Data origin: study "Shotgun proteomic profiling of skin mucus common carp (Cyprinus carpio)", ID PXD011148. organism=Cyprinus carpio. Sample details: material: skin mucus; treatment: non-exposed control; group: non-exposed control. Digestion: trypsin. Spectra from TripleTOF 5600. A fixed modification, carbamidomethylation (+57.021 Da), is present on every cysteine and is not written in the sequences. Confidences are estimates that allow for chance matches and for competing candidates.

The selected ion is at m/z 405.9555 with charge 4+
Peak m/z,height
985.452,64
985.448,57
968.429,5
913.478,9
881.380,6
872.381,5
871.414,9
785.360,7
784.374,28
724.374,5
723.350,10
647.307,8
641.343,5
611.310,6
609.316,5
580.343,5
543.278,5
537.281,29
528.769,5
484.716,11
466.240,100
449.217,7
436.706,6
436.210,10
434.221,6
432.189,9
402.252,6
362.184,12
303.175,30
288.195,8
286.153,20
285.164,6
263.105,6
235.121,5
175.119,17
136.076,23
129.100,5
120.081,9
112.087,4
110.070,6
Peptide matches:
- NSHRIDFDVAYQR (90%)
Monoisotopic mass: 1619.7805 Da; Precursor mass error: +7.7 ppm; Intensity explained: 61%; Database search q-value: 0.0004
Marked peaks: 110.070 (imm. H); 112.087 (imm. R-NH3); 120.081 (imm. F); 136.076 (imm. Y); 175.119 (y_1); 263.105 (internal DF); 285.164 (y_2-H2O); 286.153 (y_2-NH3); 303.175 (y_2); 362.184 (b_6(2+)); 449.217 (y_3-NH3); 466.240 (y_3); 484.716 (b_8-NH3(2+)); 537.281 (y_4); 723.350 (b_6); 968.429 (b_8-NH3); 985.448 (b_8)